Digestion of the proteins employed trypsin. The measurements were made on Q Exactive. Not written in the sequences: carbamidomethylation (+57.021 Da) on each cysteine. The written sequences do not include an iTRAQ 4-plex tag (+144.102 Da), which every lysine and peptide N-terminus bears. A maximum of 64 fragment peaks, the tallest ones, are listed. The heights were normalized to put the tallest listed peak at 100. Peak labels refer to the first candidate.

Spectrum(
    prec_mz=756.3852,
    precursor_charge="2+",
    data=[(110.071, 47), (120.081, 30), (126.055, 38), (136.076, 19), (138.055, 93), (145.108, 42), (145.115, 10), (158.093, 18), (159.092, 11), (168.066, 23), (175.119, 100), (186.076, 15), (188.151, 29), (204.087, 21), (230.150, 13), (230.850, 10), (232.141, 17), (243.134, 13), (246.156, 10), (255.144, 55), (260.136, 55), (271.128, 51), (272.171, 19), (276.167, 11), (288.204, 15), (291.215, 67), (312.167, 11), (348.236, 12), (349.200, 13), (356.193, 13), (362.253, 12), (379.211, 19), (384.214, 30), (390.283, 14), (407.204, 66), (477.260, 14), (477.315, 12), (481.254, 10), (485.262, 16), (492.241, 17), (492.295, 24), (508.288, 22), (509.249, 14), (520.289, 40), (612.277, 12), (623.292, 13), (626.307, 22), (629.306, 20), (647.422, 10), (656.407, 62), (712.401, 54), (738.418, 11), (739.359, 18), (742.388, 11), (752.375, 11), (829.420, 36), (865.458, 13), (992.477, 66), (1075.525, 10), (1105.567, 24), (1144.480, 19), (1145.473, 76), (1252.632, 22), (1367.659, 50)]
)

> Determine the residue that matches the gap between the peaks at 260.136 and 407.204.
The separation is 147.068, consistent with phenylalanine (F) at residue mass 147.068.

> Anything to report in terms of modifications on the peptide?
The answer is no.

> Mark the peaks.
[(175.12, "y(1)"), (992.48, "y(8)"), (407.20, "b(2)"), (260.14, "b(1)"), (110.07, "imm. H"), (145.11, "tag ion"), (520.29, "b(3)"), (829.42, "y(7)"), (120.08, "imm. F"), (492.30, "a(3)"), (1105.57, "y(9)"), (1252.63, "y(10)"), (629.31, "y(5)"), (136.08, "imm. Y"), (379.21, "a(2)"), (158.09, "y(1)-NH3"), (232.14, "a(1)"), (492.24, "y(4)"), (865.46, "b(6)-H2O"), (612.28, "y(5)-NH3"), (752.38, "b(5)-H2O"), (742.39, "y(6)")]

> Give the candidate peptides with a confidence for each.
DFIYSLHSTER
Est. probability: 0.99

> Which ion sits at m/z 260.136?
That peak, m/z 260.136, is b(1): the first residue (D), charge 1+.

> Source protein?
Transmembrane protein 65 (Tmem65, Q4VAE3), residues 68 to 78.